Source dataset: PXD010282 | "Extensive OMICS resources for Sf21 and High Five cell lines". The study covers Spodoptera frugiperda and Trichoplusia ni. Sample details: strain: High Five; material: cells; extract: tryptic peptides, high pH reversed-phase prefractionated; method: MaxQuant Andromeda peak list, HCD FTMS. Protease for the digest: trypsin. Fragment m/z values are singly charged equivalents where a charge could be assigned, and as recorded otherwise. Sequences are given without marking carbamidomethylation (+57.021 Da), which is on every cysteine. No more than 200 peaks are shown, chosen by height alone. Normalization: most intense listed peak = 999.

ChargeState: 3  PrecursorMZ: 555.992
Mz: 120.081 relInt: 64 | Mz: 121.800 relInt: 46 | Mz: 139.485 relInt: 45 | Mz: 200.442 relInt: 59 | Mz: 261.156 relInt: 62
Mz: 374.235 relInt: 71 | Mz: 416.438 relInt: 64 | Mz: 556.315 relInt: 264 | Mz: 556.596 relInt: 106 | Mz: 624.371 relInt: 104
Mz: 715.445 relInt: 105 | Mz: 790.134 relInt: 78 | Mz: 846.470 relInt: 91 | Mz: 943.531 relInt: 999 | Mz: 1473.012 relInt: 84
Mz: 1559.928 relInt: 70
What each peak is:
* 261.156 = y2 +NK
* 374.235 = y3 +L
* 715.445 = y6 +EIV
* 846.470 = y7 +M
* 943.531 = y8 +P
* 624.371 = b7
First choice: IGIVSPGVPMEIVLNK
Chance of being right: 90%
Lower-ranked matches: none
Modified residues: none | Backbone bonds with an ion: 6 of 15 | From protein: Hypoxia up-regulated protein 1 (LOC113508064, A0A7E5X2D5) | Location: 41-56 | Neutral mass: 1664.954 Da | Order taken from the database: I1-G7, E11-V13, N15-K16